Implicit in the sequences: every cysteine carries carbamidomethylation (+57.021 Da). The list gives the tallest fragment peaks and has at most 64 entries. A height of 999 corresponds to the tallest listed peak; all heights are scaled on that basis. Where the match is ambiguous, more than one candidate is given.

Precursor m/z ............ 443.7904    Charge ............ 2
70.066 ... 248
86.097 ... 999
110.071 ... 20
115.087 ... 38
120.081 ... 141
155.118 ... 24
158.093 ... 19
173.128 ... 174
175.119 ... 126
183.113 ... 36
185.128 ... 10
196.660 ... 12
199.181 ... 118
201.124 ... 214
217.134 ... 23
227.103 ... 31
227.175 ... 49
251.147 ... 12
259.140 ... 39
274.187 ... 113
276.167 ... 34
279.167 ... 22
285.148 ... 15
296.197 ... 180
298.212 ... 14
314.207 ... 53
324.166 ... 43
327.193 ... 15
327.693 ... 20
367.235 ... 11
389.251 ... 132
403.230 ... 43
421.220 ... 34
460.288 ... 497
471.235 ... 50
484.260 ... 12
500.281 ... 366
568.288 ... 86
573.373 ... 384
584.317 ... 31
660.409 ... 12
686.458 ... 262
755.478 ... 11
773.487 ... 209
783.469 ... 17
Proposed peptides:
#1 LSLLALTR: near certain
Mods: none
Chemical formula: C40H75N11O11
Precursor mass error: +1.7 ppm
Share of listed intensity explained: 71%
Backbone bonds with an ion: 7 of 7
From protein: Importin N-terminal domain-containing protein (SMACR_04965, A0A8S8ZZS3)
Location: 946-953
Taxon: Sordaria macrospora
Precursor neutral mass: 885.566 Da
Fragment matches: y1 +R = 175.119, y2 +T = 276.167, y3 +L = 389.251, y4 +A = 460.288, y5 +L = 573.373, y6 +L = 686.458, y7 +S = 773.487, b2 +LS = 201.124, b3 +L = 314.207, y1-NH3 = 158.093, y2-NH3 = 259.140, y7-H2O = 755.478, b2-H2O = 183.113, b3-H2O = 296.197, a2 = 173.128, internal LA = 185.128, internal LL-CO = 199.181, internal LL = 227.175, internal LLA = 298.212, Imm-L/I = 86.097
Probably mixed in: SVHFLPFPEVR (3+, m/z 443.24): y2 = 274.187, b3 = 324.166, y3 = 403.230, b4 = 471.235, y4 = 500.281, b5 = 584.317

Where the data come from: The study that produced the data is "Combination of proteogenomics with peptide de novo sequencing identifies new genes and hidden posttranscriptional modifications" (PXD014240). The specimen is from Sordaria macrospora. Sample details: strain: R19027 (wild type); genotype: wild type; genome: PRJNA391581; material: mycelium; time: 7 days; medium: BMM liquid medium; method: trypsin digestion, pH 8. The peptides result from digestion with trypsin.